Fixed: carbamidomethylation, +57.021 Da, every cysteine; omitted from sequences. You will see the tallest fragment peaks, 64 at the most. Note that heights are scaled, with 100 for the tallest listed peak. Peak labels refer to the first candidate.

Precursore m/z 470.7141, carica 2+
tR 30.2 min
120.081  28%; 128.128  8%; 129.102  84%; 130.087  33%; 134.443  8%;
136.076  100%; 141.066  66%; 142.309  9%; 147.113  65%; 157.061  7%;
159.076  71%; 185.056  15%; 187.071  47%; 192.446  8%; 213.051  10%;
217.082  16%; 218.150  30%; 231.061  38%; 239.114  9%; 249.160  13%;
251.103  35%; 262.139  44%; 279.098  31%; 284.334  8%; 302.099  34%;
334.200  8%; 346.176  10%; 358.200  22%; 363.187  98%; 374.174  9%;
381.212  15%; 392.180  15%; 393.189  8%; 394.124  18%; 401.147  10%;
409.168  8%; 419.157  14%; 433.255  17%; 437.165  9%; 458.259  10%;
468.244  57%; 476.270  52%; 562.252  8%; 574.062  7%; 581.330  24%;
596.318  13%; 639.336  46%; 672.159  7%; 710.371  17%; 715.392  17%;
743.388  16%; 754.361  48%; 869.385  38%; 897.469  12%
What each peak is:
  129.102 y1-H2O
  130.087 y1-NH3
  136.076 Imm-Y
  147.113 y1
  159.076 a2
  187.071 b2
  217.082 internal TD
  231.061 internal DD
  251.103 internal DY-CO
  262.139 y2
  279.098 internal DY
  302.099 b3
  363.187 y3
  392.180 internal DYI
  394.124 internal DDY
  458.259 y4-H2O
  476.270 y4
  639.336 y5
  754.361 y6
  869.385 y7
Ranking:
  ADDYITDK (90%)
Theoretical neutral mass: 939.4185 Da | Precursor mass error: -5.2 ppm | Matched intensity: 64% | Bonds covered: 7 of 7 | Protein match: Lysosomal-trafficking regulator (LOC113497450, A0A7E5VWT8) | Neutral mass: 939.414 Da | Order not shown by the fragments: none

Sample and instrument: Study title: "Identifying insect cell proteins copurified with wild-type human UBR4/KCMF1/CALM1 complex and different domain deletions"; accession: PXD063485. Species: Trichoplusia ni. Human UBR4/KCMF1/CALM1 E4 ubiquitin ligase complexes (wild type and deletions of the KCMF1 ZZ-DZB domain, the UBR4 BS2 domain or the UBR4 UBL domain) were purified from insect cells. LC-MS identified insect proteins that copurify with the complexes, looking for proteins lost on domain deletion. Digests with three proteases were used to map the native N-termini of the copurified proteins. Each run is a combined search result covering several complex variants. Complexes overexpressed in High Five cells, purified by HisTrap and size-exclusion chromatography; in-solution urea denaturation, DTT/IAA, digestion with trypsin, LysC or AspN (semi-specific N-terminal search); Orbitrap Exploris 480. Experimental condition: strain: High Five cells; material: purified recombinant human UBR4/KCMF1/CALM1 complex with copurified insect proteins; extract: HisTrap affinity and size-exclusion purification. Digest: trypsin. Mass spectrometer: Orbitrap Exploris 480. Fragmentation method: HCD.